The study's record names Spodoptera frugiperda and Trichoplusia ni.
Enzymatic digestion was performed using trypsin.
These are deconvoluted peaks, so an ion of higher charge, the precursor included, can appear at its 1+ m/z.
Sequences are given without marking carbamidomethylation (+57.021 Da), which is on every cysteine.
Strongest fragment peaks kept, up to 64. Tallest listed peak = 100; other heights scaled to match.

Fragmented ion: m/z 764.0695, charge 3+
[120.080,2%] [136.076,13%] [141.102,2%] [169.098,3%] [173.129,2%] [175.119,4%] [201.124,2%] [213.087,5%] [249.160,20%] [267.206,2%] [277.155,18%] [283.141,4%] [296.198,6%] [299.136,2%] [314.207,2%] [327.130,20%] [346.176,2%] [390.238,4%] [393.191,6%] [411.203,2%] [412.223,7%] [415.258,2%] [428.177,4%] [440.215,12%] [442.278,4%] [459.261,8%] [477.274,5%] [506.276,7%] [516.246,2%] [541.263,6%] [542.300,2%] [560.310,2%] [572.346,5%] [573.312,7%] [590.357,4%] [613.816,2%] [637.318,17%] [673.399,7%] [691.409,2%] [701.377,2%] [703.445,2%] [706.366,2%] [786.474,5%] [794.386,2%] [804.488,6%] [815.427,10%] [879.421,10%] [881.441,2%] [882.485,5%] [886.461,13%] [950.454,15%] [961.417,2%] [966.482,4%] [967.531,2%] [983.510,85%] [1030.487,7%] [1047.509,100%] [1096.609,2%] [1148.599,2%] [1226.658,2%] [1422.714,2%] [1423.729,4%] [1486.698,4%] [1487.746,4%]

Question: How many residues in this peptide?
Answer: The peptide has 20 residues.

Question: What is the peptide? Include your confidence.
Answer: YLLSLLTPDNLPANQMLAM[Oxidation]R
Match confidence: firm
Runners-up: -

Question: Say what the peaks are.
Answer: 136.08 = imm. Y, 141.10 = internal PA-CO, 169.10 = internal PA, 173.13 = internal LS-CO, 175.12 = y1, 201.12 = internal LS, 213.09 = internal PD, 249.16 = a2, 277.16 = b2, 283.14 = internal PAN, 296.20 = internal LLS-H2O, 314.21 = internal LLS, 327.13 = internal PDN, 390.24 = b3, 393.19 = y3, 411.20 = internal PANQ, 415.26 = internal SLLT, 428.18 = internal TPDN, 440.22 = y7++, 442.28 = y4-CH4SO, 459.26 = b4-H2O, 477.27 = b4, 506.28 = y4, 572.35 = b5-H2O, 590.36 = b5, 637.32 = y5, 701.38 = y6-CH4SO, 703.45 = b6, 786.47 = b7-H2O, 794.39 = y14++, 804.49 = b7, 879.42 = y7, 886.46 = y8-CH4SO, 950.45 = y8, 983.51 = y9-CH4SO, 1030.49 = y9-NH3, 1047.51 = y9, 1226.66 = b11-NH3, 1422.71 = y13-CH4SO, 1486.70 = y13

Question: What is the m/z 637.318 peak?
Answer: The signal at m/z 637.318 corresponds to y5, namely the last 5 residues (MLAMR), charge 1+.

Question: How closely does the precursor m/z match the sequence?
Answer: Error +0.2 ppm vs. calculated m/z 764.0693.